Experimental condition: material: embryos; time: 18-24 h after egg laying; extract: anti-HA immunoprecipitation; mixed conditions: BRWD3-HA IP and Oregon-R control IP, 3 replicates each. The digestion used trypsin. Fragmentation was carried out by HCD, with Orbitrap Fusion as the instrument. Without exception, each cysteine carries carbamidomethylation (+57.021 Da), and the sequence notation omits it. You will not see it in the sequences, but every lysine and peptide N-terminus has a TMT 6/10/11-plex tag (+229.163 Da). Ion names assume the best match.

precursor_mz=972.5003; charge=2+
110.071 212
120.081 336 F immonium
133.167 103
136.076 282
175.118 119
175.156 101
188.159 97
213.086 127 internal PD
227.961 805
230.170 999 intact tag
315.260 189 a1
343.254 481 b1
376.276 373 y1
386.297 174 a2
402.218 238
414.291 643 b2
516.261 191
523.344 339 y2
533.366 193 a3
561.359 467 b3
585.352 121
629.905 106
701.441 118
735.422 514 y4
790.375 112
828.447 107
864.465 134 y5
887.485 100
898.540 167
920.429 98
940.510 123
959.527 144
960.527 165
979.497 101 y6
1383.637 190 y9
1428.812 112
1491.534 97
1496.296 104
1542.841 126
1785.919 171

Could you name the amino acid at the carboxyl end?
Lysine (K)

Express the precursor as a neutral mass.
It comes to 1942.986 Da, via (m/z − 1.00728) × 2.

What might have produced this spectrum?
* LAFPCFDEPDFK (99%)

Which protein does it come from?
Aminopeptidase (Q6IDH1), residues 176 to 187 (not unique: other genes encoding it, 1).

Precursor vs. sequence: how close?
Calculated m/z 972.5025 implies an error of -2.3 ppm.

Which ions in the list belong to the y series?
y1, y2, y4, y5, y6 and y9.

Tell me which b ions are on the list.
b1, b2 and b3.